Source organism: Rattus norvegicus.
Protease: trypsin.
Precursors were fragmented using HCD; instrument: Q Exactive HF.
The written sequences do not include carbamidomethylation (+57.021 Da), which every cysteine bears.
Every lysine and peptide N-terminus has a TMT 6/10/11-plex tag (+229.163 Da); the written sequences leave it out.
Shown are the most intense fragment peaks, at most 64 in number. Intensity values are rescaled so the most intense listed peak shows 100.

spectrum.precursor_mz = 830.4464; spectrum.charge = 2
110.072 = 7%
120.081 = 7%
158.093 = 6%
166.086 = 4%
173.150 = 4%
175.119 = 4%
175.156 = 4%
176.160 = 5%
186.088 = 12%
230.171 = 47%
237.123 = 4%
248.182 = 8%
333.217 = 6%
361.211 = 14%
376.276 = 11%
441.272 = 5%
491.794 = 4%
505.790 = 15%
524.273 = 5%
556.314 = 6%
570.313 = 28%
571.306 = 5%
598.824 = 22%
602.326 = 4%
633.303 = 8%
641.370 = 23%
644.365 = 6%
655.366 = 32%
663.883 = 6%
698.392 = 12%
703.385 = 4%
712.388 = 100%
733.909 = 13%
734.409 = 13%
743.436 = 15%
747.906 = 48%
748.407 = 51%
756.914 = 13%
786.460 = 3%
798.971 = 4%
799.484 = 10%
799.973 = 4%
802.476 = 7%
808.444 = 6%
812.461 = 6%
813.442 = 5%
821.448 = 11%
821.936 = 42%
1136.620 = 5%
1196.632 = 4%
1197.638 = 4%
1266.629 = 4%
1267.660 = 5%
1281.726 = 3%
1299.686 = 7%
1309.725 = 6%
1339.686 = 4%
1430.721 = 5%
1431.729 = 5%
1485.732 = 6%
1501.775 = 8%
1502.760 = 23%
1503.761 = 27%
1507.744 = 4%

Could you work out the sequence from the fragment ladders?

For the precursor at m/z 830.4464 in charge state 2+, the neutral mass is 1658.878 Da.

y ions: C-terminus first, starting mass water plus a proton (19.018):
y1 166.086: +147.068 = F
y2 237.123: +71.037 = A
y ion 1136.620: +899.497 = unidentified residues
y ion 1299.686: +163.066 = Y
From: last y ion; to: whole peptide (MH+); difference: 360.20 = M with the terminal +229.16

b series, N-terminal residue first, counted from a proton (1.007):
b1 361.211: +360.204 = M with the terminal +229.16
b2 524.273: +163.062 = Y
b ion 1196.632: +672.359 = unidentified residues
b ion 1309.725: +113.093 = L/I
The whole peptide (MH+ - H2O) lies 332.15 above the last b ion, matching unidentified residues

Joining the ladders at b 1309.725 and y 237.123: 114.04 = N

Together the steps give MY[672.359]LNAF, with each open stretch written as its mass. Leu and Ile weigh the same, so both are written L.

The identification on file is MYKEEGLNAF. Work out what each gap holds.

672.359: K[TMT6plex]EEG, 672.365 by calculation
Its calculated mass is 1658.874 Da, and the precursor gives 1658.878.

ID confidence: 99%
Fragment annotation:
- immonium F, 120.081
- int(NA-CO), 158.093
- y1, 166.086
- int(NA), 186.088
- cleaved tag, 230.171
- y2, 237.123
- a1, 333.217
- b1, 361.211
- b2, 524.273
- b5^2, 570.313
- b6^2, 598.824
- b7^2, 655.366
- b8-H2O^2, 703.385
- b8^2, 712.388
- b9^2, 747.906
- b9^2 iso1, 748.407
- p-H2O^2, 821.448
- p-NH3^2, 821.936
- y8, 1136.620
- b6, 1196.632
- b6 iso1, 1197.638
- a7, 1281.726
- y9, 1299.686
- b7, 1309.725